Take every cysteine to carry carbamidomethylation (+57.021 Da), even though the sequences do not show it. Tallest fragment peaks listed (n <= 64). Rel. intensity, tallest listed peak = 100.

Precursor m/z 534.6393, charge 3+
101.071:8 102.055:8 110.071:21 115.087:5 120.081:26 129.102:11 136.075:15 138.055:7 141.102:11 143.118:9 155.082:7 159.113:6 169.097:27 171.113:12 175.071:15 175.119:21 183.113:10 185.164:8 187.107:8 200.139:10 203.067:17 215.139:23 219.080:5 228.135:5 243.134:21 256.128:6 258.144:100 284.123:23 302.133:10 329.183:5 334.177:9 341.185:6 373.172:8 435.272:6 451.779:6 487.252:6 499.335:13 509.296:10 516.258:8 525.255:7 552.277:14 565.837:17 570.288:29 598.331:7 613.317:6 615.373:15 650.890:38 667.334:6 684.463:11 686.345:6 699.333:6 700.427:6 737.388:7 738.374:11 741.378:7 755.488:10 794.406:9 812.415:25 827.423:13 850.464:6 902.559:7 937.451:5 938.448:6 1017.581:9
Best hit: DSVAVLDFAGKPVKR (prob. 50%); or DSVAVIDFAGKPVKR (prob. 50%)
Leucine and isoleucine cannot be told apart here.
Neutral mass: 1600.896 Da
Labelled peaks (top candidate):
| m/z | ion |
|---|---|
| 120.081 | immonium F |
| 175.071 | a2 |
| 175.119 | y1 |
| 203.067 | b2 |
| 284.123 | b3-H2O |
| 302.133 | b3 |
| 373.172 | b4 |
| 451.779 | y8++ |
| 499.335 | y4 |
| 509.296 | y9++ |
| 565.837 | y10++ |
| 615.373 | y11++ |
| 650.890 | y12++ |
| 700.427 | y13++ |
| 755.488 | y7 |
| 902.559 | y8 |
| 1017.581 | y9 |
Probably mixed in: IEPGSVTGAPAA, charge 2, m/z 535.28; its peaks: b2 243.134, y3 258.144, y4 329.183, y6 487.252, b8 741.378, b9 812.415, y10 827.423

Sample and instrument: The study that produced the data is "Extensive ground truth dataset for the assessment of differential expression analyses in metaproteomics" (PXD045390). The digestion used trypsin. Recorded with HCD fragmentation (instrument: Orbitrap Exploris 480).